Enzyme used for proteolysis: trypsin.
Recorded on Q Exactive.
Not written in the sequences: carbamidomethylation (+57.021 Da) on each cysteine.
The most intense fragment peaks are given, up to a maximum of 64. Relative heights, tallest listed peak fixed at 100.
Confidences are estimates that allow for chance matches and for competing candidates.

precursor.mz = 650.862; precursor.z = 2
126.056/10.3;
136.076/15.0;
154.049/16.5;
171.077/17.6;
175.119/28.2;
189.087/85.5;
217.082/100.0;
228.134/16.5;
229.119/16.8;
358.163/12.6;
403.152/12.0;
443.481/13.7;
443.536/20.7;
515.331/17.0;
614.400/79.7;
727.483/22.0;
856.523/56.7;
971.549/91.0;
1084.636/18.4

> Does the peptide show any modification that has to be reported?
No reportable modification.

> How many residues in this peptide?
A total of 11 residues.

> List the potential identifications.
SELDEIVQVLR
Match probability: 99%
Next best: n/a

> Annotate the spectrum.
* 175.119 = y1+
* 189.087 = a2+
* 217.082 = b2+
* 228.134 = int(VQ)
* 229.119 = int(LD)
* 358.163 = int(ELD)
* 515.331 = y4+
* 614.400 = y5+
* 727.483 = y6+
* 856.523 = y7+
* 971.549 = y8+
* 1084.636 = y9+